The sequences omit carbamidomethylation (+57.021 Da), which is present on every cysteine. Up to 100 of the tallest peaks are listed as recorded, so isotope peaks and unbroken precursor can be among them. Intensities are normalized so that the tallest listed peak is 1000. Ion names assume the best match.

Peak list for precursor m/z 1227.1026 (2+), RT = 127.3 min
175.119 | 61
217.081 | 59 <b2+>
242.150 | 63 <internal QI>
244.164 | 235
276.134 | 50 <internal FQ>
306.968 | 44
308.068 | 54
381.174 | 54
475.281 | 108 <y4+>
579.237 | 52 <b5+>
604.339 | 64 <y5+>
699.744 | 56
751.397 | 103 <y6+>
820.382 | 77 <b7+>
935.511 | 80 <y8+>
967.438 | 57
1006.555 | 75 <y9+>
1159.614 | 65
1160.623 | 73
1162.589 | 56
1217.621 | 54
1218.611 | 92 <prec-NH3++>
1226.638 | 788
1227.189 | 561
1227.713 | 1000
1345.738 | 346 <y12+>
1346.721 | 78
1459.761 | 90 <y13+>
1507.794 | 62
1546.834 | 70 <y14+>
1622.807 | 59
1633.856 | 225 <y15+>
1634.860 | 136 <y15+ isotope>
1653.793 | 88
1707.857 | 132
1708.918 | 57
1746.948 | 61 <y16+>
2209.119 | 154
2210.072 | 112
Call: SEFQSQISSNPELAAIFESIQK
Reliability: confident, 99%
Modified residues: none; Calculated monoisotopic mass: 2452.2122 Da; Termini: one end was not made by the enzyme

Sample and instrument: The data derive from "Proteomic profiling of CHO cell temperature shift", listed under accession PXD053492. The sample was taken from Cricetulus griseus. Recorded for this sample: strain: CHO-K1 (monoclonal antibody producing); material: cells; medium: SFM-II; treatment: temperature shift to 31 °C. Cleaved with trypsin. Instrument: Orbitrap Eclipse, HCD.